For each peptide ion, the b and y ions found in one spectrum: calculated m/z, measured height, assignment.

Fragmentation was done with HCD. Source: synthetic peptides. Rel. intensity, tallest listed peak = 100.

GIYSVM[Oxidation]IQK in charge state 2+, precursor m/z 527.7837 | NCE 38
1) 147.113 [37] "y1"
2) 171.113 [44] "b2"
3) 275.171 [62] "y2"
4) 388.255 [54] "y3"
5) 421.208 [3] "b4"
6) 535.291 [54] "y4"
7) 634.359 [40] "y5"
8) 721.391 [100] "y6"
9) 884.455 [40] "y7"

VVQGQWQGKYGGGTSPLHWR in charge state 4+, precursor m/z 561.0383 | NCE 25
1) 175.119 [4] "y1"
2) 199.144 [37] "b2"
3) 249.632 [3] "y3 2+"
4) 327.203 [10] "b3"
5) 354.701 [10] "y5 2+"
6) 361.198 [4] "y2"
7) 398.217 [5] "y6 2+"
8) 472.577 [7] "y13 3+"
9) 477.251 [7] "y8 2+"
10) 498.257 [5] "y3"
11) 505.762 [3] "y9 2+"
12) 515.264 [5] "y14 3+"
13) 534.273 [9] "y10 2+"
14) 577.290 [16] "y15 3+"
15) 611.341 [3] "y4"
16) 615.804 [9] "y11 2+"
17) 619.976 [4] "y16 3+"
18) 638.983 [61] "y17 3+"
19) 681.670 [100] "y18 3+"
20) 708.394 [24] "y5"
21) 714.692 [13] "y19 3+"
22) 772.392 [5] "y14 2+"
23) 795.426 [4] "y6"
24) 865.432 [11] "y15 2+"
25) 957.972 [4] "y17 2+"

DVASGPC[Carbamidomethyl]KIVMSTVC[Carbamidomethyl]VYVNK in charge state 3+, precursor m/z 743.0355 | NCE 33
1) 147.113 [60] "y1"
2) 215.103 [100] "b2"
3) 261.156 [65] "y2"
4) 286.140 [41] "b3"
5) 360.224 [38] "y3"
6) 373.172 [12] "b4"
7) 408.189 [11] "b8 2+"
8) 523.287 [59] "y4"
9) 622.356 [60] "y5"
10) 782.387 [92] "y6"
11) 815.372 [39] "b8"
12) 881.455 [41] "y7"
13) 928.456 [89] "b9"
14) 982.503 [41] "y8"
15) 1007.002 [13] "y18 2+"
16) 1027.524 [53] "b10"
17) 1069.535 [57] "y9"
18) 1200.575 [39] "y10"
19) 1299.644 [12] "y11"

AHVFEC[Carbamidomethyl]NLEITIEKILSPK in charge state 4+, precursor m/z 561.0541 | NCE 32
1) 147.113 [18] "y1"
2) 209.103 [50] "b2"
3) 244.166 [55] "y2"
4) 292.645 [15] "b5 2+"
5) 308.172 [79] "b3"
6) 331.198 [43] "y3"
7) 372.660 [14] "b6 2+"
8) 444.282 [15] "y4"
9) 455.240 [39] "b4"
10) 464.297 [22] "y8 2+"
11) 514.821 [100] "y9 2+"
12) 557.366 [18] "y5"
13) 571.363 [84] "y10 2+"
14) 584.283 [84] "b5"
15) 635.884 [87] "y11 2+"
16) 685.461 [32] "y6"
17) 692.427 [34] "y12 2+"
18) 744.313 [32] "b6"
19) 749.448 [18] "y13 2+"
20) 814.503 [60] "y7"
21) 858.356 [64] "b7"
22) 927.587 [41] "y8"
23) 971.440 [12] "b8"
24) 1028.635 [54] "y9"
25) 1141.719 [12] "y10"

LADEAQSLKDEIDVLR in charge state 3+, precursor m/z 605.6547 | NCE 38
1) 175.119 [88] "y1"
2) 185.128 [90] "b2"
3) 288.203 [12] "y2"
4) 300.155 [21] "b3"
5) 387.271 [96] "y3"
6) 494.277 [15] "y8 2+"
7) 502.298 [31] "y4"
8) 594.335 [24] "y10 2+"
9) 615.382 [29] "y5"
10) 658.364 [25] "y11 2+"
11) 693.883 [34] "y12 2+"
12) 744.425 [55] "y6"
13) 758.404 [27] "y13 2+"
14) 815.918 [51] "y14 2+"
15) 851.436 [49] "y15 2+"
16) 859.452 [100] "y7"
17) 956.505 [12] "b9"
18) 987.547 [81] "y8"
19) 1100.631 [29] "y9"
20) 1187.663 [71] "y10"
21) 1315.722 [13] "y11"
22) 1386.759 [10] "y12"

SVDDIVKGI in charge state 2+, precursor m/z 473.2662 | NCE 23
1) 132.102 [9] "y1"
2) 187.108 [45] "b2"
3) 189.123 [5] "y2"
4) 302.135 [7] "b3"
5) 317.218 [16] "y3"
6) 416.287 [11] "y4"
7) 417.162 [5] "b4"
8) 529.371 [5] "y5"
9) 644.398 [14] "y6"
10) 759.425 [100] "y7"
11) 814.430 [6] "b8"

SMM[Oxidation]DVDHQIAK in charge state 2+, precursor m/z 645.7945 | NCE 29
1) 147.113 [60] "y1"
2) 218.150 [83] "y2"
3) 219.080 [45] "b2"
4) 331.234 [25] "y3"
5) 459.293 [24] "y4"
6) 481.142 [30] "b4"
7) 536.758 [92] "y9 2+"
8) 596.352 [51] "y5"
9) 602.278 [27] "y10 2+"
10) 711.378 [71] "y6"
11) 810.447 [39] "y7"
12) 832.296 [16] "b7"
13) 925.474 [100] "y8"
14) 960.355 [44] "b8"
15) 1072.509 [68] "y9"
16) 1144.476 [31] "b10"

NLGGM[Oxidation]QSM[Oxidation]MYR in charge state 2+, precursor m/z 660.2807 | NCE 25
1) 175.119 [14] "y1"
2) 228.134 [50] "b2"
3) 285.156 [8] "b3"
4) 338.182 [10] "y2"
5) 342.177 [4] "b4"
6) 416.178 [1] "y6 2+"
7) 469.223 [10] "y3"
8) 489.213 [5] "b5"
9) 489.696 [8] "y7 2+"
10) 518.206 [4] "y8 2+"
11) 546.717 [27] "y9 2+"
12) 603.259 [35] "y10 2+"
13) 616.258 [7] "y4"
14) 617.271 [4] "b6"
15) 703.290 [20] "y5"
16) 704.303 [6] "b7"
17) 831.349 [22] "y6"
18) 851.339 [1] "b8"
19) 978.384 [7] "y7"
20) 982.379 [1] "b9"
21) 1035.406 [21] "y8"
22) 1092.427 [100] "y9"
23) 1145.442 [2] "b10"

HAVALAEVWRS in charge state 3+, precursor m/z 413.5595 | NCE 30
1) 106.050 [23] "y1"
2) 209.103 [38] "b2"
3) 262.151 [25] "y2"
4) 308.172 [25] "b3"
5) 379.209 [100] "b4"
6) 448.230 [97] "y3"
7) 492.293 [87] "b5"
8) 547.299 [85] "y4"
9) 563.330 [54] "b6"
10) 676.341 [65] "y5"
11) 692.373 [25] "b7"
12) 747.378 [19] "y6"

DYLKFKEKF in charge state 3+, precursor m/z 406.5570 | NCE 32
1) 166.086 [59] "y1"
2) 279.098 [19] "b2"
3) 294.181 [42] "y2"
4) 349.697 [7] "y5 2+"
5) 413.745 [55] "y6 2+"
6) 423.224 [26] "y3"
7) 470.287 [56] "y7 2+"
8) 551.319 [50] "y4"
9) 551.818 [9] "y8 2+"
10) 698.387 [100] "y5"
11) 826.482 [44] "y6"
12) 939.566 [5] "y7"

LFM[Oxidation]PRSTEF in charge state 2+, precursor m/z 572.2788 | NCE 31
1) 166.086 [18] "y1"
2) 261.160 [20] "b2"
3) 408.195 [7] "b3"
4) 442.203 [2] "y7 2+"
5) 515.737 [3] "y8 2+"
6) 639.310 [2] "y5"
7) 736.362 [100] "y6"
8) 849.429 [5] "b7"
9) 883.398 [49] "y7"
10) 978.471 [8] "b8"
11) 1030.466 [10] "y8"